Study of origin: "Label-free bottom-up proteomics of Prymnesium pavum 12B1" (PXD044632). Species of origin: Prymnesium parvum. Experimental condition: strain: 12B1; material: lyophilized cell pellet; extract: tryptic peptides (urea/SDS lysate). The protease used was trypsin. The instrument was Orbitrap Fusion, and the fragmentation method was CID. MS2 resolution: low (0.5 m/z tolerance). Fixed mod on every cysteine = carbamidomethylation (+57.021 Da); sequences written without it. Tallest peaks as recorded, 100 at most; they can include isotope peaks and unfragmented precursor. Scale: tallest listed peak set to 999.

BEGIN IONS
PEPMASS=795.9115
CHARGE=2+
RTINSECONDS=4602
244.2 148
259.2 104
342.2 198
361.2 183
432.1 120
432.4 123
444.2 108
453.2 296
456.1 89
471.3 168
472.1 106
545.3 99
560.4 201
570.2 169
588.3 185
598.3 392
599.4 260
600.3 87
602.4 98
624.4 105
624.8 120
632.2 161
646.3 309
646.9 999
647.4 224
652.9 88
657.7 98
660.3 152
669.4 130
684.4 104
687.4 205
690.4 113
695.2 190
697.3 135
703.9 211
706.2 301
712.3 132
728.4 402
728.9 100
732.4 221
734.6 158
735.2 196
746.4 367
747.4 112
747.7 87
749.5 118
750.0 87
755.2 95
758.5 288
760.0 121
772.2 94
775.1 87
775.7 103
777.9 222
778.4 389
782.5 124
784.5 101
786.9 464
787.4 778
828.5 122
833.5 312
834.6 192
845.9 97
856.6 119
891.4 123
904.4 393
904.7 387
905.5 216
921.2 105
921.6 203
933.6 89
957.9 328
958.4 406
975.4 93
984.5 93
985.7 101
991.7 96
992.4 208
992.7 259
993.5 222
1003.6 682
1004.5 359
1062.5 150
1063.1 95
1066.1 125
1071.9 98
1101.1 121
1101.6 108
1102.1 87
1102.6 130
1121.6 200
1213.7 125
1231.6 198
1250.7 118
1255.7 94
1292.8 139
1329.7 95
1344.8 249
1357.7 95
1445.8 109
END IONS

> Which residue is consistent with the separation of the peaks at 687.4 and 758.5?
Gap of 71.1 observed, consistent with residue mass 71.0 for alanine (A).

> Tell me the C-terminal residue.
Arginine (R)

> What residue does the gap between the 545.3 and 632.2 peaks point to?
Gap of 86.9 observed, consistent with residue mass 87.0 for serine (S).

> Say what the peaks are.
* 432.4 = y4
* 545.3 = y5
* 632.2 = y6
* 746.4 = y8
* 833.5 = y9
* 904.4 = y10
* 1003.6 = y11
* 1102.6 = y12
* 588.3 = b6
* 687.4 = b7
* 758.5 = b8
* 1329.7 = b15
* 244.2 = y2-H2O
* 471.3 = b5-H2O
* 570.2 = b6-H2O
* 669.4 = b7-H2O
* 560.4 = a6
* 787.4 = p-H2O^2+
* 747.4 = y8 13C
* 834.6 = y9 13C
* 1004.5 = y11 13C

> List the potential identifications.
LGSCAVVASGGSLLGSR
Confidence: very high, 99%

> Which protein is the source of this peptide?
Apple domain-containing protein (AB1Y20_005283, A0AB34J2Y8), residues 159 to 175.

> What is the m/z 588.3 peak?
The signal at m/z 588.3 corresponds to b6, namely the first 6 residues (LGSCAV), charge 1+.